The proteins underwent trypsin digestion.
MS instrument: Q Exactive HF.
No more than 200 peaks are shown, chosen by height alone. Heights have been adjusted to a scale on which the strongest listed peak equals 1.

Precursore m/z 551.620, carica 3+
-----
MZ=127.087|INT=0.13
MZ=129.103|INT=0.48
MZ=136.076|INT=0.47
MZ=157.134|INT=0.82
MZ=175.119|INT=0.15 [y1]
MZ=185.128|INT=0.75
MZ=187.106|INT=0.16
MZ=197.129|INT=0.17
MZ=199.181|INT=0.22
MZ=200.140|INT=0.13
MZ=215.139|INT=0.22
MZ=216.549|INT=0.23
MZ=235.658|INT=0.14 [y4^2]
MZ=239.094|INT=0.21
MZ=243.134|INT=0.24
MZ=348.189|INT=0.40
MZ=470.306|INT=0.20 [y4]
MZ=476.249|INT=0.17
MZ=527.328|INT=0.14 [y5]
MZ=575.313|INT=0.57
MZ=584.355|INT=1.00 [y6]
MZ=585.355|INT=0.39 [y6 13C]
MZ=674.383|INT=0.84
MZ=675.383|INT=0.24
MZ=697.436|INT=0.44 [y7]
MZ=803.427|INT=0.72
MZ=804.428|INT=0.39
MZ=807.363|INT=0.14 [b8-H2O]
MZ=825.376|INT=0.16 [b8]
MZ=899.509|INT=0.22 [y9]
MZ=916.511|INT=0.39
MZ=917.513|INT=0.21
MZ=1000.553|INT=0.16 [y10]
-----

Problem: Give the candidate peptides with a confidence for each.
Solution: TGDEIHTAMLGGPVVR
Estimated probability: 0.99

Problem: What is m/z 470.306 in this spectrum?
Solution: mz=470.306; ion=y4; description=the last 4 residues (PVVR), charge 1+

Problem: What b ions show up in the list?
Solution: b8.

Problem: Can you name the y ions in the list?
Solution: y1, y4, y5, y6, y7, y9 and y10.